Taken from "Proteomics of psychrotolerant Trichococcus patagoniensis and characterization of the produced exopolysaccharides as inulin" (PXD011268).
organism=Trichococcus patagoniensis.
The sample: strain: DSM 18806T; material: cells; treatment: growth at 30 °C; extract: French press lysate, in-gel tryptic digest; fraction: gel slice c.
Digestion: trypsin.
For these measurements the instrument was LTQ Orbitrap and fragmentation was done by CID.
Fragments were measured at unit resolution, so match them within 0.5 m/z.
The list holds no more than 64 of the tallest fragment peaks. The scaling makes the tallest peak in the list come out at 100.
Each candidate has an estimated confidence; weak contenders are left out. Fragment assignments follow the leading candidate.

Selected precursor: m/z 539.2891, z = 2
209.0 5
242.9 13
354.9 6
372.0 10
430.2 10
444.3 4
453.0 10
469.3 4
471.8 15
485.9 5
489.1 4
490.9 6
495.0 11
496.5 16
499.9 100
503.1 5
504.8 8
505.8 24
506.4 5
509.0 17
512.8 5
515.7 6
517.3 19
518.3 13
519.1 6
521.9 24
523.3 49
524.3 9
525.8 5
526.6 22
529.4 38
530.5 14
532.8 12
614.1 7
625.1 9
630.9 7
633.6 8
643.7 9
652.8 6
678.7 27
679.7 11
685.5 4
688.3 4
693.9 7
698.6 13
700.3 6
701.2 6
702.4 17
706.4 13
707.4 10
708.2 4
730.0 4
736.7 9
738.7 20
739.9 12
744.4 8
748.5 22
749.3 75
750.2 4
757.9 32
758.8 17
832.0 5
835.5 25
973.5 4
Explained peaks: 430.2 = y4+ | 706.4 = y6+ +YI | 835.5 = y7+ +E | 242.9 = b2+ +NQ | 372.0 = b3+ +E | 744.4 = b6-NH3+
Plausible peptides:
1. NQEYILAAR (prob. 90%)
Chemical formula: C47H76N14O15 | Monoisotopic mass: 1076.5615 Da | Precursor error: +2.0 ppm | Cleavages seen: 3 of 8 | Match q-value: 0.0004 | Taxon: Trichococcus patagoniensis | Precursor neutral mass: 1076.564 Da | Order taken from the database: N1-Q2, Y4-I5, L6-R9